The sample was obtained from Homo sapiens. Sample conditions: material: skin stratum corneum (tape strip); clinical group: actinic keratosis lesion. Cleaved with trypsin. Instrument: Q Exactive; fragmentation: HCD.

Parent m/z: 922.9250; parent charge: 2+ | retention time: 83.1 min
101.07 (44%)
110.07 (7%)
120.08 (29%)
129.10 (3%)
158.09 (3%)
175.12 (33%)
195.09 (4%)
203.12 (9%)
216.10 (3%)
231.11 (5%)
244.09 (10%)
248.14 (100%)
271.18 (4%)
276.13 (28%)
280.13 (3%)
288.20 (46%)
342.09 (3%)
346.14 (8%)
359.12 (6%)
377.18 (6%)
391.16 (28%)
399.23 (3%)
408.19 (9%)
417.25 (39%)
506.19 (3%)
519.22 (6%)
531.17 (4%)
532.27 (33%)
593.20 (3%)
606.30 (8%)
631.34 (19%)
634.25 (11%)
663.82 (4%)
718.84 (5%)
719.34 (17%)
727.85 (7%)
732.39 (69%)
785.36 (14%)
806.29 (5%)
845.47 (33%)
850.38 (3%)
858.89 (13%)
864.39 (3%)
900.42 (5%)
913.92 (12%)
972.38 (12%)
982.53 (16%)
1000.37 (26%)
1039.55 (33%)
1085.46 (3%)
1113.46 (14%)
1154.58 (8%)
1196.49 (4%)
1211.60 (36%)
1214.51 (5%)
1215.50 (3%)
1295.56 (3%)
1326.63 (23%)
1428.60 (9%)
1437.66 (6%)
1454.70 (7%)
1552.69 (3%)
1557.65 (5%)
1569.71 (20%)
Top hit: (cam)-AFDQDGDGHITVDELR, favoured
Observed mass: 1843.835 Da
Fragment assignments:
- 101.07: a1
- 110.07: H immonium
- 120.08: F immonium
- 158.09: y1-NH3
- 175.12: y1
- 195.09: internal GH
- 216.10: internal DQ-CO
- 244.09: internal DQ
- 248.14: a2
- 271.18: y2-NH3
- 276.13: b2
- 288.20: y2
- 359.12: internal DQD
- 391.16: b3
- 399.23: y3-H2O
- 417.25: y3
- 506.19: internal FDQD
- 519.22: b4
- 532.27: y4
- 606.30: y11++
- 631.34: y5
- 634.25: b5
- 663.82: y12++
- 718.84: y13-H2O++
- 719.34: y13-NH3++
- 727.85: y13++
- 732.39: y6
- 785.36: y14++
- 806.29: b7
- 845.47: y7
- 850.38: y15-NH3++
- 858.89: y15++
- 913.92: prec-H2O++
- 972.38: a9
- 982.53: y8
- 1000.37: b9
- 1039.55: y9
- 1085.46: a10
- 1113.46: b10
- 1154.58: y10
- 1196.49: b11-H2O
- 1211.60: y11
- 1214.51: b11
- 1295.56: b12-H2O
- 1326.63: y12
- 1428.60: b13
- 1437.66: y13-NH3
- 1552.69: y14-NH3
- 1557.65: b14
- 1569.71: y14